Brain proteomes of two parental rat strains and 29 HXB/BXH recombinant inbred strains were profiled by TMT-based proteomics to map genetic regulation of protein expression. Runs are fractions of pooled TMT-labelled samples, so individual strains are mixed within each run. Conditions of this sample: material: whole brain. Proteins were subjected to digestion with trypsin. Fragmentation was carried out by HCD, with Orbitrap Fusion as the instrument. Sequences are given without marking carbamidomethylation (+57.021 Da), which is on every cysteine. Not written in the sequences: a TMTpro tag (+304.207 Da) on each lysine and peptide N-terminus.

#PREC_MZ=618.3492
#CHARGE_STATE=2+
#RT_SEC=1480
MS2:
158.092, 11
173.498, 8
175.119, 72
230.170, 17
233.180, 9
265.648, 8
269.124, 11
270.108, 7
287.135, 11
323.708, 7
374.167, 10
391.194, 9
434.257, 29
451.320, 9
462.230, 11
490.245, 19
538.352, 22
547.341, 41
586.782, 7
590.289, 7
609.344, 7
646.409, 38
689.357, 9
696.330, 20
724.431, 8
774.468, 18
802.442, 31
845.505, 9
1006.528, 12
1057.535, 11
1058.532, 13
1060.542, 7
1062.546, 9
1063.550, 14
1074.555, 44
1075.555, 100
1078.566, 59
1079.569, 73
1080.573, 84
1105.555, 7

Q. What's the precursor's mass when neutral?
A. By the relation M = (m/z − 1.00728) × 2, M is 1234.684 Da.

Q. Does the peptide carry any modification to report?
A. No, there is none to report.

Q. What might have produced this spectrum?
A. ELVQASER
Conf.: near certain
Could also be: n/a

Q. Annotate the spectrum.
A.
  175.119 y1+
  547.341 b2+
  646.409 b3+
  802.442 y7+
  434.257 b1+
  774.468 b4+
  287.135 y2-NH3+
  462.230 y4+
  158.092 y1-NH3+
  374.167 y3-NH3+
  391.194 y3+
  845.505 b5+
  689.357 y6+
  609.344 precursor-H2O++
  590.289 y5+

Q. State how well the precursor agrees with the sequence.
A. Calculation gives m/z 618.3494, hence an error of -0.3 ppm.

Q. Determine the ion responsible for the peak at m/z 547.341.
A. m/z 547.341 corresponds to b2+, i.e. the first 2 residues (EL), charge 1+.

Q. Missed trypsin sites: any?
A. There are none.

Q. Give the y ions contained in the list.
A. y1, y3, y4, y5, y6 and y7.